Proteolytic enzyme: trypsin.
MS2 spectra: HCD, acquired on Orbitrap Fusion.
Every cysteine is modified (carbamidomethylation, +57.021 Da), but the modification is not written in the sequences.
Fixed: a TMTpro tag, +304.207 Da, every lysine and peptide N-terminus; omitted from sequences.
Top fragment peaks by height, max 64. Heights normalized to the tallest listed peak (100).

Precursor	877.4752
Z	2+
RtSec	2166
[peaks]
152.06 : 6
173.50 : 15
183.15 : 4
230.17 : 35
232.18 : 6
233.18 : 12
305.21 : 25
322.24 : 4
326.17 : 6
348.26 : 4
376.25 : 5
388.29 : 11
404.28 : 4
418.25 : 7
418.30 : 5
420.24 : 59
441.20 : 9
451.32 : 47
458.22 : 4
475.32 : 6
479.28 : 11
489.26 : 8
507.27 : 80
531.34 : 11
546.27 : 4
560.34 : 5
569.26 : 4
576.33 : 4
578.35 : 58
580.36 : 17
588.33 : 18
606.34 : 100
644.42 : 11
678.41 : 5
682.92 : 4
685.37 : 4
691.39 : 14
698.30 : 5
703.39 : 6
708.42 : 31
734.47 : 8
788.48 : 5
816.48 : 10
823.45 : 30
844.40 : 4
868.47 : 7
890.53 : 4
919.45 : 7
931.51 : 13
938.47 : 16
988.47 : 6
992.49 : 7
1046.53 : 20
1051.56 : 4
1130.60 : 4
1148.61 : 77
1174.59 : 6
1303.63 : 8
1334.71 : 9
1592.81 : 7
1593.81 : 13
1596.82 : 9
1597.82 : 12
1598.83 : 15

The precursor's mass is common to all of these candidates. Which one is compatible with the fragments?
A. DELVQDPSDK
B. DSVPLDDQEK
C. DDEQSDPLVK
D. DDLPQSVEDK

Candidate B. Totals of matched b and y ions: 4 for A, 17 for B, 4 for C and 4 for D.

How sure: 99%
Peak annotations:
- b3, 606.34
- b2, 507.27
- y7, 1148.61
- b1, 420.24
- a3, 578.35
- y1, 451.32
- y3, 708.42
- y4, 823.45
- whole tag, 305.21
- b7, 1046.53
- b3-H2O, 588.33
- y2, 580.36
- y5, 938.47
- y3-NH3, 691.39
- b6, 931.51
- a2, 479.28
- b5, 816.48
- PLDD internal, 441.20
- y9, 1334.71
- b9, 1303.63
- b2-H2O, 489.26
- parent-H2O²⁺, 868.47
- b4, 703.39
- b8, 1174.59
- PLD internal, 326.17
- PLDDQE internal, 698.30
- a5, 788.48
- y7-H2O, 1130.60
- PLDDQ internal, 569.26
- y6, 1051.56